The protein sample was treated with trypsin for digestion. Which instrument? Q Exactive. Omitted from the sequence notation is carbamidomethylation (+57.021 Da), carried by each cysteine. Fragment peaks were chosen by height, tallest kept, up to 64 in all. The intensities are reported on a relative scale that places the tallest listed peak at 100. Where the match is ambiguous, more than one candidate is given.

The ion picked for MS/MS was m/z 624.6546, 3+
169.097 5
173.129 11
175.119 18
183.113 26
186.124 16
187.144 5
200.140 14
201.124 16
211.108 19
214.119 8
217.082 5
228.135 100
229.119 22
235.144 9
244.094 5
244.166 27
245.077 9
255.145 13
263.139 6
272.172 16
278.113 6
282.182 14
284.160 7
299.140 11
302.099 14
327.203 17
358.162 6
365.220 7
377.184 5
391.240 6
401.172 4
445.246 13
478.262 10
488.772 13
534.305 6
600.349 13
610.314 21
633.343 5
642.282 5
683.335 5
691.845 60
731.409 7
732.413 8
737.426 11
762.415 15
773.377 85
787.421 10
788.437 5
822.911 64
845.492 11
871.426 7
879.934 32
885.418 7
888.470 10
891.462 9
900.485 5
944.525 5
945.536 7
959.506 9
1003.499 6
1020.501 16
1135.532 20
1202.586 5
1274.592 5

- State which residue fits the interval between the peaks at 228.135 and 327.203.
  Spacing 99.068 -> valine (V), residue mass 99.068.

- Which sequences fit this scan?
  INVYYNEATGGRYVPR 0.99

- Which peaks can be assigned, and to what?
  175.119 = y1; 186.124 = y3²⁺; 200.140 = a2; 211.108 = b2-NH3; 214.119 = internal NV; 228.135 = b2; 235.144 = internal VY-CO; 244.094 = internal NE; 255.145 = y2-NH3; 263.139 = internal VY; 272.172 = y2; 278.113 = internal YN; 327.203 = b3; 377.184 = internal NVY; 488.772 = y9²⁺; 534.305 = y4; 610.314 = y11²⁺; 683.335 = y12-NH3²⁺; 691.845 = y12²⁺; 773.377 = y13²⁺; 787.421 = y7-NH3; 822.911 = y14²⁺; 871.426 = y15-NH3²⁺; 879.934 = y15²⁺; 888.470 = y8-NH3; 959.506 = y9-NH3; 1202.586 = y11-NH3

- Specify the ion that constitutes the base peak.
  The peak at m/z 228.135 belongs to b2, i.e. the first 2 residues (IN), charge 1+.

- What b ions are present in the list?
  b2 and b3.

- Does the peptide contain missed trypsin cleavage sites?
  1 altogether: after R12.